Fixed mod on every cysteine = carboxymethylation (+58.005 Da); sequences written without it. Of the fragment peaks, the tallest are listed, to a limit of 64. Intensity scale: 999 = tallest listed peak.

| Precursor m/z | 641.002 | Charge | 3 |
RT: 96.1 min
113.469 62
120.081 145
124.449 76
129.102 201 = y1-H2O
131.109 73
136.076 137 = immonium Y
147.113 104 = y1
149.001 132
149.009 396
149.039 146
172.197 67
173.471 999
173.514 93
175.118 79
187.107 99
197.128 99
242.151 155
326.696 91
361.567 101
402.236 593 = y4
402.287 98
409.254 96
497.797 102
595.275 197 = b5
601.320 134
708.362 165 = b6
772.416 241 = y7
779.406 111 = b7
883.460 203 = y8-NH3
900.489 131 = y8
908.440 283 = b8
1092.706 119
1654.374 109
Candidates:
1. KYSDTIAELQELQPSAK	0.99
Intensity explained: 41%
Species: Homo sapiens
Order not fixed by the main ion series: K1-T5, E11-Q13, P14-A16

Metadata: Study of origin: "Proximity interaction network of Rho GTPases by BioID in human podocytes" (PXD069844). Sample source (organism): Homo sapiens. Sample details: material: immortalized podocytes, streptavidin pulldown. The protein sample was treated with trypsin for digestion. Note that the instrument was Orbitrap Fusion.